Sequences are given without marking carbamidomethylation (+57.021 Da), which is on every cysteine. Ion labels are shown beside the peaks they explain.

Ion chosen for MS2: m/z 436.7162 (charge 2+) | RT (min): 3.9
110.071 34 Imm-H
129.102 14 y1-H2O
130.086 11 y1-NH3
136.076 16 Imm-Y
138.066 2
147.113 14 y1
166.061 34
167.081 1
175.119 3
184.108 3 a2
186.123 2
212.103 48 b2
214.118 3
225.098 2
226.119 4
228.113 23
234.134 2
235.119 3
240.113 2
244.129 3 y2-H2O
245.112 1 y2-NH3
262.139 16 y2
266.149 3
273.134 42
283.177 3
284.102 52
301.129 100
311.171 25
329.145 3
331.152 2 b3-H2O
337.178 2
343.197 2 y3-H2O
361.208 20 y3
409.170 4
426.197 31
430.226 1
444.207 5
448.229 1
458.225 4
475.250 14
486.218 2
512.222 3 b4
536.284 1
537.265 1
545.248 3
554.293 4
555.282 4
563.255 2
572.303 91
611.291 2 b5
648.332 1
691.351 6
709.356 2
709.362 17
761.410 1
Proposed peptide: NPHYVDK
Conf.: 90%
Alternatives: nothing close
Chemical formula: C39H57N11O12
Calculated monoisotopic mass: 871.4188 Da
Intensity explained: 27%
Cleavages seen: 4 of 6

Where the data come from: The proteins had been digested by trypsin. Measured on Orbitrap Fusion Lumos.